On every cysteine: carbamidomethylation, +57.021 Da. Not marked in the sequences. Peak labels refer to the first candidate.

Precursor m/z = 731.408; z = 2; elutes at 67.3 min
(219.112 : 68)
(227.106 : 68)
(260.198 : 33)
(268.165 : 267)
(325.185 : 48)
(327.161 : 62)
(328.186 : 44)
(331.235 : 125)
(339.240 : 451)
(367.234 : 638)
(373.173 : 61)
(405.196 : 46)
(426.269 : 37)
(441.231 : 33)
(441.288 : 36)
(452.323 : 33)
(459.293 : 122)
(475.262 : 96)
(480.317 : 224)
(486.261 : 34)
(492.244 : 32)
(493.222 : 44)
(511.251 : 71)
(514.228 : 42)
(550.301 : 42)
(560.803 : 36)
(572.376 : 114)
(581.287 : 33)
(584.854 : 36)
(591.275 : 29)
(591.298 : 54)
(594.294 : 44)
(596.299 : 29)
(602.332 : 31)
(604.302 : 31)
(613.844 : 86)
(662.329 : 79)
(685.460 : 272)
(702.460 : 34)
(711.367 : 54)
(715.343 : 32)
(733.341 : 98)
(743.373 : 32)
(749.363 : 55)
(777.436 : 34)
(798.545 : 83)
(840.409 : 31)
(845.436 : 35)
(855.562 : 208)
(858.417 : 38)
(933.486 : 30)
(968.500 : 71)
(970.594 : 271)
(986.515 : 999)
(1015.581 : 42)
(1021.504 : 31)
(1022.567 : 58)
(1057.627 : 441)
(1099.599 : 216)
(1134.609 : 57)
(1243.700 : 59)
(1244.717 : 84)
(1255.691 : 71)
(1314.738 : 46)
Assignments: y2 260.20, y3 331.24, y4 459.29, y5 572.38, y6 685.46, y7 798.55, y8 855.56, y9 970.59, y10 1057.63, y11 1243.70, y12 1314.74, b2 219.11, b3 405.20, y11-NH3++ 613.84, SDGI internal 373.17, LLQA internal 426.27
Sequence: FAWSDGILLQALK
Reliability: 99%
Modified residues: none; Theoretical neutral mass: 1460.8028 Da; Bond coverage: 11 of 12; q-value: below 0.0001; Observed mass: 1460.801 Da; Order not shown by the fragments: L12-K13

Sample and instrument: Sample from Arabidopsis thaliana. Sample conditions: extract: IgG bead affinity purification, in-gel tryptic digest. Proteolysis: trypsin. The experiment used maXis as its mass spectrometer.